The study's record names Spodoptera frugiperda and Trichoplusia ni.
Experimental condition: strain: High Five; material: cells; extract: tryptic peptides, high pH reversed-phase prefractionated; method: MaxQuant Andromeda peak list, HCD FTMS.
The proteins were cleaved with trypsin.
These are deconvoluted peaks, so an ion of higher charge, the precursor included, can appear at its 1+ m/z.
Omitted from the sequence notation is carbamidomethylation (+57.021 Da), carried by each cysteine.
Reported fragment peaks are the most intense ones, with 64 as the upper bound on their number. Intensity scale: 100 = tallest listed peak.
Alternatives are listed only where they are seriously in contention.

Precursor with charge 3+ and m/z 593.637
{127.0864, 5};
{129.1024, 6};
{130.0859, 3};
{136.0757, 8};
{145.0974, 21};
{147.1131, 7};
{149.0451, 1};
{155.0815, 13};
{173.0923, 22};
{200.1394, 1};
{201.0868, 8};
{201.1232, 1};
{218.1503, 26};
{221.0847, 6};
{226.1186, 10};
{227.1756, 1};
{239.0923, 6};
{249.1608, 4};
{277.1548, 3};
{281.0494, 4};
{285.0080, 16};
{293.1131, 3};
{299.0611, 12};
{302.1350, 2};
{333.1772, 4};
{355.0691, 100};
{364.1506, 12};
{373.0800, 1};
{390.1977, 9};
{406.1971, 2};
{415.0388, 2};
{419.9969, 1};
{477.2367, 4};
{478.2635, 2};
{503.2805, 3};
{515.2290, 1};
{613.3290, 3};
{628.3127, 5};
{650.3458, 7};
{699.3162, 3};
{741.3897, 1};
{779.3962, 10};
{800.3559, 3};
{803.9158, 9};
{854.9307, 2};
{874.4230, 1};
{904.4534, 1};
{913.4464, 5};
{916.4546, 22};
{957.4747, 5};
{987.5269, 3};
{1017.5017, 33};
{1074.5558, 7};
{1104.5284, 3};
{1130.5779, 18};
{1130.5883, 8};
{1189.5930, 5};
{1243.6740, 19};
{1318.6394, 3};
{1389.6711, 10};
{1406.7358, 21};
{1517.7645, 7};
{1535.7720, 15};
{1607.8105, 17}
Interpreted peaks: [(129.1024, "y1-H2O"), (130.0859, "y1-NH3"), (136.0757, "imm(Y)"), (145.0974, "a2"), (147.1131, "y1"), (155.0815, "b2-H2O"), (173.0923, "b2"), (200.1394, "y2-H2O"), (201.0868, "int. AE"), (201.1232, "y2-NH3"), (218.1503, "y2"), (226.1186, "b3-H2O"), (227.1756, "int. LL"), (249.1608, "int. YL-CO"), (277.1548, "int. YL"), (293.1131, "int. EY"), (302.1350, "int. TAE"), (333.1772, "y3"), (364.1506, "int. AEY"), (390.1977, "y4"), (406.1971, "int. EYL"), (477.2367, "int. AEYL"), (503.2805, "y5"), (515.2290, "int. THEF"), (613.3290, "y11-H2O++"), (650.3458, "y6"), (779.3962, "y7"), (803.9158, "y14++"), (916.4546, "y8"), (1017.5017, "y9"), (1130.5883, "y10"), (1243.6740, "y11"), (1406.7358, "y12"), (1517.7645, "y13-H2O"), (1535.7720, "y13")]
Sequence: ATAEYLLTHEFIGN[Deamidated]AK [99%]
Modifications: deamidation on N14 | Formula: C81H123N19O26 | Observed mass: 1777.889 Da